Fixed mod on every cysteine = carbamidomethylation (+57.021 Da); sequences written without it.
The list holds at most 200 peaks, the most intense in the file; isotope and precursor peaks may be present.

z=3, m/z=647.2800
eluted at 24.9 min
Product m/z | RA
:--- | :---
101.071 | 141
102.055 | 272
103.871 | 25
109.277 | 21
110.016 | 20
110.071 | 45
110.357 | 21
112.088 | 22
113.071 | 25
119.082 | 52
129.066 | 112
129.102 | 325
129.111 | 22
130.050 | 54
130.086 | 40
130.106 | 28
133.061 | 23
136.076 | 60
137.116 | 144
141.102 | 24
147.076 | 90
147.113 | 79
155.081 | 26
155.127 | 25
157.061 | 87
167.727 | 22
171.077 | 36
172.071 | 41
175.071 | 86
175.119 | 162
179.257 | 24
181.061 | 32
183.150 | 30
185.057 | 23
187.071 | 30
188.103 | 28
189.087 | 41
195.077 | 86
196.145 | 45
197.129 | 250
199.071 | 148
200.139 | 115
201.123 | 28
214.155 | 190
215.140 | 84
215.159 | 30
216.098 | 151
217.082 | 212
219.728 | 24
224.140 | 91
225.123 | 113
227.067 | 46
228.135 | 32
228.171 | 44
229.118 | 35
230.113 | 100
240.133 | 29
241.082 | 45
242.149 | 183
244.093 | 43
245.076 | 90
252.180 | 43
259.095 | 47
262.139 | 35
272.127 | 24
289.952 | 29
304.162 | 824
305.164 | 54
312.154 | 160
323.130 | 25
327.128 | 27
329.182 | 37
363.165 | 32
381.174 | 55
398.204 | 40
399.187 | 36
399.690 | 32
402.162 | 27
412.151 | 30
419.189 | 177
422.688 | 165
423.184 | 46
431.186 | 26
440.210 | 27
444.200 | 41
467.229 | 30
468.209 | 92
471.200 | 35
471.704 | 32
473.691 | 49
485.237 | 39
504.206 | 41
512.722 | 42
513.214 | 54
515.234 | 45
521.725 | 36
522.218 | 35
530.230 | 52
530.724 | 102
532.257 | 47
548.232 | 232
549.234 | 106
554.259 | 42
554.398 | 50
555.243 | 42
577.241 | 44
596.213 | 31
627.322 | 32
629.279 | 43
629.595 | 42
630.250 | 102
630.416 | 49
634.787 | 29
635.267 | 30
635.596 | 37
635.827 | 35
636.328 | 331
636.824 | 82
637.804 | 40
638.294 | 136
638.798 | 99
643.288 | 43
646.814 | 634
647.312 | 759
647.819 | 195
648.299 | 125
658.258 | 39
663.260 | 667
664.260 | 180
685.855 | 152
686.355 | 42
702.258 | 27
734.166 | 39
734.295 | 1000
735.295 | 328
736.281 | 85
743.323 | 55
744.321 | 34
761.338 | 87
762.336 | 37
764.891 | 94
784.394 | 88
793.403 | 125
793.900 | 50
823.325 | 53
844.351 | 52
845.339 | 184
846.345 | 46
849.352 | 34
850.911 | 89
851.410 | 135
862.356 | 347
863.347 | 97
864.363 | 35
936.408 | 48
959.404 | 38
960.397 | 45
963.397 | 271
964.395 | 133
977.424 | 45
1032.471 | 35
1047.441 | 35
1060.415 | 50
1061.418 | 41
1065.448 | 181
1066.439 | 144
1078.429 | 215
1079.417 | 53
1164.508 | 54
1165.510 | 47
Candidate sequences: {"QLSSSSGNTDTQADEDER": "99%"}
Formula: C73H118N24O38
Precursor error: +7.4 ppm
Backbone bonds with an ion: 12 of 17
Source protein: CAP-Gly domain-containing linker protein 1 (CLIP1, P30622)
Residues: 1300-1317
Measured neutral mass: 1938.818 Da
Stretches of unproven order: Q1-L2, S4-N8
Assignments: 101.07 a1, 102.06 E immonium, 112.09 R-NH3 immonium, 147.08 internal SS-CO, 157.06 internal SS-H2O, 172.07 internal GN, 175.07 internal SS, 175.12 y1, 187.07 internal AD, 188.10 internal NT-CO, 189.09 internal TD-CO, 199.07 internal TD-H2O, 201.12 internal LS, 214.16 a2, 215.16 a2 M+1, 216.10 internal NT, 217.08 internal TD, 224.14 b2-H2O, 225.12 b2-NH3, 227.07 internal DE-H2O, 230.11 internal TQ, 242.15 b2, 245.08 internal DE, 304.16 y2, 305.16 y2 M+1, 312.15 b3-NH3, 323.13 y5-H2O++, 329.18 b3, 398.20 b4-H2O, 399.19 b4-NH3, 402.16 y3-NH3, 419.19 y3, 473.69 y8-NH3++, 485.24 b5-H2O, 548.23 y4, 549.23 y4 M+1, 663.26 y5, 664.26 y5 M+1, 734.30 y6, 735.30 y6 M+1, 743.32 b8-H2O, 744.32 b8-H2O M+1, 761.34 b8, 762.34 b8 M+1, 844.35 y7-H2O, 862.36 y7, 959.40 b10-H2O, 960.40 b10-NH3, 963.40 y8, 964.40 y8 M+1, 977.42 b10, 1060.42 y9-H2O, 1061.42 y9-H2O M+1, 1078.43 y9

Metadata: Sample origin: Homo sapiens. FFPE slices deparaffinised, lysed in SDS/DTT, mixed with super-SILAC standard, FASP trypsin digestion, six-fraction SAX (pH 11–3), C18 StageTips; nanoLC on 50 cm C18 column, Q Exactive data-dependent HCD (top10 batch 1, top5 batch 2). Sample conditions: material: formalin-fixed paraffin-embedded tumor tissue; clinical group: diffuse large B-cell lymphoma; mixed: patient tumor and super-SILAC cell line standard; extract: tryptic peptides, strong anion exchange fractionation. The protease here was trypsin. Fragmentation: HCD.